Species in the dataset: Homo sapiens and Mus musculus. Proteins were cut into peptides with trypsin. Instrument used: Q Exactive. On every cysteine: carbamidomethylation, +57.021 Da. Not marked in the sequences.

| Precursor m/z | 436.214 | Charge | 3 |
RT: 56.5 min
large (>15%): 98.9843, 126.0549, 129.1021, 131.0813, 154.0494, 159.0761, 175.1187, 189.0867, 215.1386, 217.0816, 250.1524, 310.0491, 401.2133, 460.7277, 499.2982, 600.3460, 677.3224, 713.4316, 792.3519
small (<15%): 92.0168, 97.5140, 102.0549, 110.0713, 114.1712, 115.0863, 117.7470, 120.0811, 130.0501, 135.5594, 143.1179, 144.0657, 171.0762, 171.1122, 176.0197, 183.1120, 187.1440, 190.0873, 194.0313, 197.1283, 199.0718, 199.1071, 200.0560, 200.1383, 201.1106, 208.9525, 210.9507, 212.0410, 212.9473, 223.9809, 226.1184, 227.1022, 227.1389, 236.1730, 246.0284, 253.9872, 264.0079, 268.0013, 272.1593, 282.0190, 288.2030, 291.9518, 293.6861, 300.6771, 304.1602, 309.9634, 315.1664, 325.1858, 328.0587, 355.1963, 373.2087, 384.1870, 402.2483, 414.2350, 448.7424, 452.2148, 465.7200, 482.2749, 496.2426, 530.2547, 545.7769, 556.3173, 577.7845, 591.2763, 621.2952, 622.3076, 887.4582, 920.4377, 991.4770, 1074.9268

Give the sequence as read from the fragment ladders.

A neutral mass of 1305.620 Da follows from the precursor at m/z 436.214 with charge 3+.

For the y series, read from the C-terminus and start from water plus a proton (19.018):
y1 175.1187: +156.1009 = R
y2 304.1602: +129.0415 = E
y3 401.2133: +97.0531 = P
y4 530.2547: +129.0414 = E
y5 677.3224: +147.0677 = F
y6 792.3519: +115.0295 = D
y7 920.4377: +128.0858 = K
y8 991.4770: +71.0393 = A
The last y ion falls 315.15 short of MH+, which corresponds to a stretch of undetermined residues

What the steps support is [315.15]AKDFEPER; they leave the rest open.

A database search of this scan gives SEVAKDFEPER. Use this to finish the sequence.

Gap 315.15 -> SEV (315.143)
Calculated mass 1305.620 Da; observed 1305.620 Da.

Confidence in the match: 99%
Marked peaks:
Imm-E 102.05
Imm-F 120.08
y1 175.12
a2 189.09
b2-18 199.07
y3^2+ 201.11
b2 217.08
y2 304.16
internal AKD 315.17
y3-17 384.19
y3 401.21
internal VAKD 414.24
y7-17^2+ 452.21
y7^2+ 460.73
y8^2+ 496.24
y4 530.25
y9^2+ 545.78
y5 677.32
y6 792.35
y7 920.44
y8 991.48
Further peaks fit a co-eluting peptide: SAITPGGLR (2+), giving b2 159.08, b3 272.16, y2 288.20, b4 373.21, y5 499.30, y6 600.35, y7 713.43